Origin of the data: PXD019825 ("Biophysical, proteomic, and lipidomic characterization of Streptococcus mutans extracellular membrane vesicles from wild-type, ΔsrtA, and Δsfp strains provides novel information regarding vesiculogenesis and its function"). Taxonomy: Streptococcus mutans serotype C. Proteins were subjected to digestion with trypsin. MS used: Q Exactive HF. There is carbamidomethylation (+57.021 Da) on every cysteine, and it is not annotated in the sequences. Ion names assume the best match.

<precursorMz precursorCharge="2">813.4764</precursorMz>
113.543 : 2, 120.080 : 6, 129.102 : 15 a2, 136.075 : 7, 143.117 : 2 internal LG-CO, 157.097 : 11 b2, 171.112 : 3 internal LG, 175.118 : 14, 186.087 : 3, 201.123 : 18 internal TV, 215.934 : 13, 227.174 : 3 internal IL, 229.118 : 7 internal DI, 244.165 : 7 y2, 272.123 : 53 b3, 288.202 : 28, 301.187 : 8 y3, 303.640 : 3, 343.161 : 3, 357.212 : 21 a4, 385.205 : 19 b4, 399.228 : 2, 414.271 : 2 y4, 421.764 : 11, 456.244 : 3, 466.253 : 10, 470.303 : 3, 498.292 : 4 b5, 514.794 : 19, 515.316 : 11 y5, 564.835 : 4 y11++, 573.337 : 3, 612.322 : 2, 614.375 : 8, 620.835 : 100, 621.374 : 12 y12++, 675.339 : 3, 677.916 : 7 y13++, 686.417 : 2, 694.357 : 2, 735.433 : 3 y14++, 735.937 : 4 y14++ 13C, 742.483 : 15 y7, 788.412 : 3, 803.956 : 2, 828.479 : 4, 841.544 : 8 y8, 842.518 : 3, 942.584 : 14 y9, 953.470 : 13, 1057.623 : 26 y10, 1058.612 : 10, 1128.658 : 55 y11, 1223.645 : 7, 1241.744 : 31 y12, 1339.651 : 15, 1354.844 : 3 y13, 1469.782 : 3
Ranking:
- GVDILADTVKVTLGPK (prob. 99%)
PTMs: none | Molecular formula: C73H128N18O23 | Mass error: -1.1 ppm | Intensity explained: 54% | Cleavages seen: 12 of 15 | From protein: Chaperonin GroEL (groEL, Q8CWW6) | Protein positions: 18-33 | Protein's organism: Streptococcus mutans | Measured neutral mass: 1624.938 Da | Stretches of unproven order: G1-V2, K10-V11, P15-K16